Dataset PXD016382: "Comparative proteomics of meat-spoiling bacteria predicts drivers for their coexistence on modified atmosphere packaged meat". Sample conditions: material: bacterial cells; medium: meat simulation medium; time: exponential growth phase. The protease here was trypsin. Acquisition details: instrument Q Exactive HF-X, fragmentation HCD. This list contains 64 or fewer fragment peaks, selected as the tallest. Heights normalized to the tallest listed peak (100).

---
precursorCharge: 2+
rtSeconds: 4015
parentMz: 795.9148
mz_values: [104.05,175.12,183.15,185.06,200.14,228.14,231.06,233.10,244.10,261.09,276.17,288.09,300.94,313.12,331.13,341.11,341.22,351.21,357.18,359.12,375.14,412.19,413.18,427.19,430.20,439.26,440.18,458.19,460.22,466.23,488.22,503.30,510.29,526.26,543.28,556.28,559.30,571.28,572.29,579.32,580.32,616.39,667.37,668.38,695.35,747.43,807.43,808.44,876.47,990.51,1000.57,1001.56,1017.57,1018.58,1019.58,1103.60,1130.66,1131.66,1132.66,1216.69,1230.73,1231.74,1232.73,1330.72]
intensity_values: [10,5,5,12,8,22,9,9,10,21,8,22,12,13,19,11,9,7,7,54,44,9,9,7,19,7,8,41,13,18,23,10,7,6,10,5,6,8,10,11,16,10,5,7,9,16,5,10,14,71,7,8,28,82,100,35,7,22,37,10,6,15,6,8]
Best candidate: MENLINEMLNLTR (very high, 99%)
Modified residues: none | Elemental formula: C66H115N19O22S2 | Error: +15.4 ppm | Neutral mass: 1589.815 Da
Peak labels: 104.05 -> imm(M), 175.12 -> y1, 233.10 -> a2, 261.09 -> b2, 276.17 -> y2, 341.22 -> internal NLI, 357.18 -> internal ENL, 375.14 -> b3, 488.22 -> b4, 503.30 -> y4, 616.39 -> y5, 747.43 -> y6, 876.47 -> y7, 990.51 -> y8, 1103.60 -> y9, 1216.69 -> y10